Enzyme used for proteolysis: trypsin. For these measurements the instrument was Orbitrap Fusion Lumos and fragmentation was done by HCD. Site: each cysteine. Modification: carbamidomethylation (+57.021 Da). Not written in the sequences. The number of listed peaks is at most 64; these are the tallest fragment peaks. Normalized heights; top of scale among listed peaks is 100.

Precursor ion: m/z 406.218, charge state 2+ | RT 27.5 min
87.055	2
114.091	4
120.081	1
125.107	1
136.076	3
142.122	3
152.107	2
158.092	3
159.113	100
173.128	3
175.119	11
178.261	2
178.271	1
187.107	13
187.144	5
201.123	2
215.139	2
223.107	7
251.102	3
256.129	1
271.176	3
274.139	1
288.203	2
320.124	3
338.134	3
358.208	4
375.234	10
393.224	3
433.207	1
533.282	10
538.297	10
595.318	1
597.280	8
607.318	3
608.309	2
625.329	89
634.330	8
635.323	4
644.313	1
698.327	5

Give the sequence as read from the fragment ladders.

For the precursor at m/z 406.218 in charge state 2+, the neutral mass is 810.421 Da.

y ions read from the C-terminal end; the starting point is water plus a proton (19.018):
y1 175.119: +156.101 = R
y2 288.203: +113.084 = L/I
y3 375.234: +87.031 = S
y4 538.297: +163.063 = Y
y5 625.329: +87.032 = S
Step from the last y ion to MH+: 186.10 = maybe S + V; order not shown

b series, N-terminal end first, starting from the mass of a proton (1.007):
b2 187.107: +186.100 = maybe S + V; order not shown
b3 274.139: +87.032 = S

These singly charged ions give only part of the sequence: [186.100]SYSLR. Mass does not tell L from I, so L stands for either.

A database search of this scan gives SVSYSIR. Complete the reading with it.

- SV: calculated 186.100, observed 186.100
Its calculated mass is 810.424 Da, and the precursor gives 810.421.

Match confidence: confident, 99%
Ion assignments:
| m/z | ion |
|---|---|
| 136.076 | Y immonium |
| 158.092 | y1-NH3 |
| 159.113 | a2 |
| 173.128 | internal SI-CO |
| 175.119 | y1 |
| 187.107 | b2 |
| 201.123 | internal SI |
| 223.107 | internal SY-CO |
| 251.102 | internal SY |
| 256.129 | b3-H2O |
| 271.176 | y2-NH3 |
| 274.139 | b3 |
| 288.203 | y2 |
| 320.124 | internal SYS-H2O |
| 338.134 | internal SYS |
| 358.208 | y3-NH3 |
| 375.234 | y3 |
| 538.297 | y4 |
| 607.318 | y5-H2O |
| 625.329 | y5 |